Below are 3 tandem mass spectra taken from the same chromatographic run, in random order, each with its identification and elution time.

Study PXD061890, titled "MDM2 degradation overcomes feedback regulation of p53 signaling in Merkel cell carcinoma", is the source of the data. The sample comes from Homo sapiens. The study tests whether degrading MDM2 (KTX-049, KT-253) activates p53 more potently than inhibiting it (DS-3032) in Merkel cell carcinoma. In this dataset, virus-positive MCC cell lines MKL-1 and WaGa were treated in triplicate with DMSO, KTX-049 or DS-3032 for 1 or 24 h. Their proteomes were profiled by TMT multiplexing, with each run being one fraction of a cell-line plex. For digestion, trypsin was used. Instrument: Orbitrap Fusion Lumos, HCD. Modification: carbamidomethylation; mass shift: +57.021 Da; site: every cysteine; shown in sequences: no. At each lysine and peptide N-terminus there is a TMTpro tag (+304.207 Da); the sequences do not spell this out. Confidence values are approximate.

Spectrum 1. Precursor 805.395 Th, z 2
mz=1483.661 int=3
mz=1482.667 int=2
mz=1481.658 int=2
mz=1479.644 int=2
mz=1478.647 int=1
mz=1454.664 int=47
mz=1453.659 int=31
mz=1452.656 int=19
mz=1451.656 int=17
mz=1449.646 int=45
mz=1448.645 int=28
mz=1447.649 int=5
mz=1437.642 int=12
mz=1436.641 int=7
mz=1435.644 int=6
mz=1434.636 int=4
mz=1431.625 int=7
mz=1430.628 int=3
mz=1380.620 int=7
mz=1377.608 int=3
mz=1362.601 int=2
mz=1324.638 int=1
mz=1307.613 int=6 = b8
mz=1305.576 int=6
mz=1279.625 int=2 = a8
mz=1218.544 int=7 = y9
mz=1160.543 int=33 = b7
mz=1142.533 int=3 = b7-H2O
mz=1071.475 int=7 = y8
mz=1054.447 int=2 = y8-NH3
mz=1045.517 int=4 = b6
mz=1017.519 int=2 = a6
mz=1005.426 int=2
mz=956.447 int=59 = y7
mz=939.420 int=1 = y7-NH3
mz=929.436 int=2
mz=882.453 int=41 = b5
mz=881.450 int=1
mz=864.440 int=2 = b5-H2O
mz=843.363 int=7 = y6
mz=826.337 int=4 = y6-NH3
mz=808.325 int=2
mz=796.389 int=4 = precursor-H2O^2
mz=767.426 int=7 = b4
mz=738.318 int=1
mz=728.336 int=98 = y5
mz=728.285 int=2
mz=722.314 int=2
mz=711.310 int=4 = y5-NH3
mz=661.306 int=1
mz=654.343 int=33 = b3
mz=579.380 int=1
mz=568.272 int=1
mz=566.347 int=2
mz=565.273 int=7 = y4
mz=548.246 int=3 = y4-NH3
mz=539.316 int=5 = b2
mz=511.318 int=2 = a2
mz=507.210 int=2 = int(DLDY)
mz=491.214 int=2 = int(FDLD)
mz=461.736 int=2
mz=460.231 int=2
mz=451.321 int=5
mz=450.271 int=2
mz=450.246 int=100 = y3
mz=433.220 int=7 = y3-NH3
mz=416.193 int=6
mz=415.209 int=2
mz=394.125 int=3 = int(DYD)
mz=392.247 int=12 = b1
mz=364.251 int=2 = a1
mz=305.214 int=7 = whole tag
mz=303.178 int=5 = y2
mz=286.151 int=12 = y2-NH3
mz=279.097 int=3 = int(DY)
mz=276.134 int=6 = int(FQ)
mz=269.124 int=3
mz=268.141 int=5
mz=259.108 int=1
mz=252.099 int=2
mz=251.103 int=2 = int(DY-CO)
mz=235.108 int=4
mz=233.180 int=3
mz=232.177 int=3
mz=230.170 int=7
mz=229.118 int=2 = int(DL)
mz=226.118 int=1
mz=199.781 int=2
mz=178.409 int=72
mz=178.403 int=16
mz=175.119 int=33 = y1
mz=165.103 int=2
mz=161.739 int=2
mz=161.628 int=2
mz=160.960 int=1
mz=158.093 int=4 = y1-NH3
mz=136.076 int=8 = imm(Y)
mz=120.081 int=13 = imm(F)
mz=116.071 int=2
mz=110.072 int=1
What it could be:
1. SFDLDYDFQR [secure, 99%]
Elution time: 50.5 minutes

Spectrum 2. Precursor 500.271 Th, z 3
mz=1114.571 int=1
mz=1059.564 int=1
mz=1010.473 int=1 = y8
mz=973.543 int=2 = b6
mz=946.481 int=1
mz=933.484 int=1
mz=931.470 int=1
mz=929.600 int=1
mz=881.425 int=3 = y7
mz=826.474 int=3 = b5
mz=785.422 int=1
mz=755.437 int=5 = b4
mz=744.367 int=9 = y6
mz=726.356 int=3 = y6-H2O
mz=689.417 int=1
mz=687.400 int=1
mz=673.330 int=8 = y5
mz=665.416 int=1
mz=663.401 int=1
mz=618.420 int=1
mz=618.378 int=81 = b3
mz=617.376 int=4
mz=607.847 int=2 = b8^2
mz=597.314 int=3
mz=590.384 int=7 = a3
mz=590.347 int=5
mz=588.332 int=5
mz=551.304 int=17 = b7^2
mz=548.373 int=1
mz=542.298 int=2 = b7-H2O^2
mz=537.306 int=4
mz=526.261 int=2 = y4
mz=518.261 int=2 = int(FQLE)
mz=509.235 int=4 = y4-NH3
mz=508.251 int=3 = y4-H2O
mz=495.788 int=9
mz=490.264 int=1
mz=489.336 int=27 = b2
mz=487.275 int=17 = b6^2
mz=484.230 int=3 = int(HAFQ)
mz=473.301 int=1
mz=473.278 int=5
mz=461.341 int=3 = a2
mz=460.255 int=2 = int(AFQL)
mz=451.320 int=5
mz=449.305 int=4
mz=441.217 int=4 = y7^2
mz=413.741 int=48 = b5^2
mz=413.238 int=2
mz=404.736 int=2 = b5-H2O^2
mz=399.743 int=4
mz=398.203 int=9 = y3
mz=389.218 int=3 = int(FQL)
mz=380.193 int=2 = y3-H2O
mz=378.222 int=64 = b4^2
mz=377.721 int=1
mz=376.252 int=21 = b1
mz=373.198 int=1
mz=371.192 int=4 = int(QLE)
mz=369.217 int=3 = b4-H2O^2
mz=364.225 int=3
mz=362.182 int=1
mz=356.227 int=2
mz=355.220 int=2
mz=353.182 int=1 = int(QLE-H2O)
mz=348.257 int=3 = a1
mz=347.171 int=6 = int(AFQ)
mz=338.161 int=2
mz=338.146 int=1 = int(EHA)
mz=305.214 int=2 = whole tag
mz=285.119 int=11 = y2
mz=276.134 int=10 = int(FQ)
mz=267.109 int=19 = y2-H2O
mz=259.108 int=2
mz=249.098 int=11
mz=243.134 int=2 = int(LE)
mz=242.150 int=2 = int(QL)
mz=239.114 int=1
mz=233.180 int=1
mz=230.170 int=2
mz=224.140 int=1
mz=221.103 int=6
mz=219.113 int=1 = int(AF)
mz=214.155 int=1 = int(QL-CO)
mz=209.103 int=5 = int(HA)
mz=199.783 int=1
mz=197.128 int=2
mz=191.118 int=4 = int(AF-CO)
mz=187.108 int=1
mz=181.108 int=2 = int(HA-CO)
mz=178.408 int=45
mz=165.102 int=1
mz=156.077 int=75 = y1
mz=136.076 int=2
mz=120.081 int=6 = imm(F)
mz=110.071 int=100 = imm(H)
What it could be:
1. ALEHAFQLEH [secure, 99%]
Elution time: 36.8 minutes

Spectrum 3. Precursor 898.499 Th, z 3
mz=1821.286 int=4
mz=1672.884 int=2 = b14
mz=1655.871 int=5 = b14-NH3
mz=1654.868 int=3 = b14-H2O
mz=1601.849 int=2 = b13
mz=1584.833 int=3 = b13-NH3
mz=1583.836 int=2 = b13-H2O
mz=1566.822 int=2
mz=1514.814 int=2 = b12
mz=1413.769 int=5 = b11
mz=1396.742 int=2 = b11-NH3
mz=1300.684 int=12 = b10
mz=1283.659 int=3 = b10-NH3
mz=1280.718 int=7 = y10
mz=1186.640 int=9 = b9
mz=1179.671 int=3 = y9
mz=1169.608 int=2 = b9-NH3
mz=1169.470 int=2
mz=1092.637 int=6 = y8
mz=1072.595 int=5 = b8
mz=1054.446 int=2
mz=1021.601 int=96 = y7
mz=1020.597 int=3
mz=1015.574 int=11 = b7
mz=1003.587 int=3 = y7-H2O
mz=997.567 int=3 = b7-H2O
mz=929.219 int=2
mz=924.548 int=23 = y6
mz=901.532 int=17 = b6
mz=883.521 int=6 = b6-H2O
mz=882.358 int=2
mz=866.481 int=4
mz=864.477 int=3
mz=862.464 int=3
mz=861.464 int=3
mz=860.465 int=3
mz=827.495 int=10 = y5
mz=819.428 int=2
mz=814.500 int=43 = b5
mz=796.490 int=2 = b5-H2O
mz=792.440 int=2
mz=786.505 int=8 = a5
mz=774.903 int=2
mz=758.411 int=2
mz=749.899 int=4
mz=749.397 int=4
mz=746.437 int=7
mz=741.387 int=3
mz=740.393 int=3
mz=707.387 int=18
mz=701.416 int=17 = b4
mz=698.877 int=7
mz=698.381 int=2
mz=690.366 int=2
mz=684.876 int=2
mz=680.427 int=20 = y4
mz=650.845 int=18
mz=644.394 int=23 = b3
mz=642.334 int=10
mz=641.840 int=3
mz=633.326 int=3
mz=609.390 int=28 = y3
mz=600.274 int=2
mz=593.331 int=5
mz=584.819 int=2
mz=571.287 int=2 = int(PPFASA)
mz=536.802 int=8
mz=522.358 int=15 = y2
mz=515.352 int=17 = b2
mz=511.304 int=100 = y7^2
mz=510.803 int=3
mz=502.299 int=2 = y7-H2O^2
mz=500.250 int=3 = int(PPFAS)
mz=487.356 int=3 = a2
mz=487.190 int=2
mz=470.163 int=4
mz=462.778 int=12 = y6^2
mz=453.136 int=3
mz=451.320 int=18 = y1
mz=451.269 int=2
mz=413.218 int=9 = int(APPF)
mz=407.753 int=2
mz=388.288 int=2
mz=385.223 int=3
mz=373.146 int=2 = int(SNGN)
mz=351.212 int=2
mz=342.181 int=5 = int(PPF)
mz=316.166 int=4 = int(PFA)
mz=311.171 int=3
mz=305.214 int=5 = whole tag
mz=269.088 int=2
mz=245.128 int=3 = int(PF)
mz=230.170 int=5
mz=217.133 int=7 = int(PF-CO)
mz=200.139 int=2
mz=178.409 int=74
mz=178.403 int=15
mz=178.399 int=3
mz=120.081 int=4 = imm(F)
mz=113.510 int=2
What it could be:
1. PLEGLSNGNNITSAPPFASAK [secure, 99%]
Elution time: 71.2 minutes